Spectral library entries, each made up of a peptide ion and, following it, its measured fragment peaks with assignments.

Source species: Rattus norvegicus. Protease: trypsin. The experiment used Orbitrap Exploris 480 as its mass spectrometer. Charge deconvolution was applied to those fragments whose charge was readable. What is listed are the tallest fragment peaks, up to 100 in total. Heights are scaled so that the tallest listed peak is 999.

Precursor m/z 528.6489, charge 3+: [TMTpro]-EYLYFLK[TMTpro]
111.044 101
113.059 108
114.258 45
114.371 53
120.080 999 immonium F
136.075 893 immonium Y
144.300 51
151.096 82
159.091 141
205.561 56
211.061 54
227.082 546
228.714 47
233.164 102
249.041 143
302.998 55
305.213 57 whole tag
388.286 58
434.257 236 b1
451.319 780 y1
506.738 125
564.402 249 y2
569.325 72 a2
597.319 665 b2
634.178 55
675.510 52
682.406 72 a3
710.403 614 b3
711.466 172 y3
739.120 52
755.794 55
863.418 68
873.466 305 b4
880.388 194
900.655 57
907.453 54
924.417 188
968.440 100
1056.494 576
1181.975 57
Confidence in the match: 99%